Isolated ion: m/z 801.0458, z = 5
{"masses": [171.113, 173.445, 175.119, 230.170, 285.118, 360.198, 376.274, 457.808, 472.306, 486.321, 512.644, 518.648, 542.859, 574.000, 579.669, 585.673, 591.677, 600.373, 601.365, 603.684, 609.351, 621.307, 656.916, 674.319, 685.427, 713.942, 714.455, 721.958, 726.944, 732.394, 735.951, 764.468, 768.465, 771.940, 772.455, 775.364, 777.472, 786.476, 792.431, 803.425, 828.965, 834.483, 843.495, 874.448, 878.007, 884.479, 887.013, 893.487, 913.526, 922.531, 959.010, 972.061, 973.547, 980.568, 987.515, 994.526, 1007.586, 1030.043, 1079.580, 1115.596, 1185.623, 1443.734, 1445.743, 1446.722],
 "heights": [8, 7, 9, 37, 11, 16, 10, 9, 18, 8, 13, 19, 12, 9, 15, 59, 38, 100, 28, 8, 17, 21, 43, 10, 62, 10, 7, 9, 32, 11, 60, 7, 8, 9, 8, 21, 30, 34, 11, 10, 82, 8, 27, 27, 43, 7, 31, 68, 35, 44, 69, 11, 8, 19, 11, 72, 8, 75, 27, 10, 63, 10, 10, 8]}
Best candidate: (tmt)-EK(tmt)VVGIDLGTTNSAVAAMEGGK(tmt)PTIVTNAEGQR (prob. 0.99)
Modifications: a TMT 6/10/11-plex tag on the N-terminus, a TMT 6/10/11-plex tag on K2 and a TMT 6/10/11-plex tag on K22
Precursor mass error: +1.4 ppm
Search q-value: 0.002
Specificity: one end was not made by the enzyme
Stretches of unproven order: E1-V4, P23-T24, I25-V26, N28-E30, G31-Q32
Peak identities:
ion	m/z
y1	175.119
y3	360.198
y6	674.319
y7	775.364
y9	987.515
y11	1185.623
y12++	771.940
y14++	828.965
y15++	893.487
y16++	959.010
y17++	994.526
y18++	1030.043
y19++	1079.580
b4++	457.808
b5++	486.321
b6++	542.859
b7++	600.373
b8++	656.916
b9++	685.427
b10++	735.951
b11++	786.476
b12++	843.495
b13++	887.013
b14++	922.531
b15++	972.061
b16++	1007.586
y15-H2O++	884.479
b10-H2O++	726.944
b11-H2O++	777.472
b12-H2O++	834.483
b13-H2O++	878.007
b14-H2O++	913.526
internal GI	171.113
internal GGK(tmt)	472.306
whole tag	230.170

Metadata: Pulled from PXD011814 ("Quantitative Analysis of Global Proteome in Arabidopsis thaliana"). Sample origin: Arabidopsis thaliana. The sample: material: seedling. Enzyme: trypsin. These are HCD spectra acquired on Q Exactive.